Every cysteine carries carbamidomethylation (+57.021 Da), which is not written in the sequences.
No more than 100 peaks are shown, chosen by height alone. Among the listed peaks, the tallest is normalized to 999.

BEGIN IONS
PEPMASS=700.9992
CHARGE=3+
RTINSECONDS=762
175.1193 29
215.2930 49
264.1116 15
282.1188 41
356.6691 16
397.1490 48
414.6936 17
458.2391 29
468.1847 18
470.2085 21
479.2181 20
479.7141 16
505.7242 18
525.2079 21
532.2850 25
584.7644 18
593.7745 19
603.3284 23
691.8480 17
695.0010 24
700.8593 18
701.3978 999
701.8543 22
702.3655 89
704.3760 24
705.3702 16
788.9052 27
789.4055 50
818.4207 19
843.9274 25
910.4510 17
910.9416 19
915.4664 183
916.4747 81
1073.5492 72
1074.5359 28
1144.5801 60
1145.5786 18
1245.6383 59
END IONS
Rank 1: SGHDAGPPHTAGTPNTAGTAGAR
Match confidence: 0.99
Modifications: none | Molecular formula: C85H133N31O32 | Matched intensity: 44% | Protein: WD-40 repeat protein (FRAAL3722, Q0RJE7) | Position in protein: 200-222 | Species: Frankia alni | Measured neutral mass: 2099.976 Da | Order taken from the database: S1-H3, G12-T13, G18-A22
Peak assignments: 175.1193 y1; 264.1116 b3-H2O; 282.1188 b3; 397.1490 b4; 458.2391 y10++; 468.1847 b5; 470.2085 b10-H2O++; 479.2181 b10++; 505.7242 b11-H2O++; 525.2079 b6; 532.2850 y6; 584.7644 b13-H2O++; 593.7745 b13++; 603.3284 y7; 691.8480 y15++; 695.0010 precursor-H2O+++; 704.3760 y8; 788.9052 y17++; 789.4055 y17++ M+1; 818.4207 y9; 843.9274 y19-H2O++; 910.4510 y20++; 915.4664 y10; 916.4747 y10 M+1; 1073.5492 y12; 1144.5801 y13; 1145.5786 y13 M+1; 1245.6383 y14

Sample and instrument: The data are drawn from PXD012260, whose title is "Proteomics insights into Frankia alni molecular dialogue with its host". The sample was prepared from Frankia alni ACN14a. Conditions of this sample: strain: ACN14a. Digestion was done with trypsin. Acquisition instrument: Q Exactive.